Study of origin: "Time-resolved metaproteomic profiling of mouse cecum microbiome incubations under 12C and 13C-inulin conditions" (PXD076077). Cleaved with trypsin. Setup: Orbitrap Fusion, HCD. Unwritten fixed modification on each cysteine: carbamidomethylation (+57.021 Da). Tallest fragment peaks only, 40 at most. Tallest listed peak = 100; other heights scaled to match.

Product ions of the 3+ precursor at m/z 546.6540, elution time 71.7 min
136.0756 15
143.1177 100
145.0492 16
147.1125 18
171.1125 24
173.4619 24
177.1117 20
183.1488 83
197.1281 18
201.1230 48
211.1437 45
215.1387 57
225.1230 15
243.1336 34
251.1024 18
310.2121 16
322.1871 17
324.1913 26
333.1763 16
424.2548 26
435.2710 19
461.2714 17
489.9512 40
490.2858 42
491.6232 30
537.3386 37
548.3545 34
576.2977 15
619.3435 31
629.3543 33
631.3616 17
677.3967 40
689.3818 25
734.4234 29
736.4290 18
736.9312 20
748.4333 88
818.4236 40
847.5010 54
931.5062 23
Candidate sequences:
1) GLPIVNLLELDKGEK [very strong, 99%]
PTMs: none
Molecular formula: C74H128N18O23
Monoisotopic mass: 1636.9400 Da
Precursor error: +0.1 ppm
Bonds covered: 9 of 14
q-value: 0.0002
Fragment ions:
143.1177 a2
147.1125 y1
171.1125 b2
310.2121 int PIV
333.1763 y3
424.2548 int PIVN
461.2714 y4
489.9512 y13(3+)
490.2858 y13(3+) 13C
537.3386 int PIVNL
576.2977 y5
629.3543 y11(2+)
689.3818 y6
734.4234 y13(2+)
818.4236 y7
931.5062 y8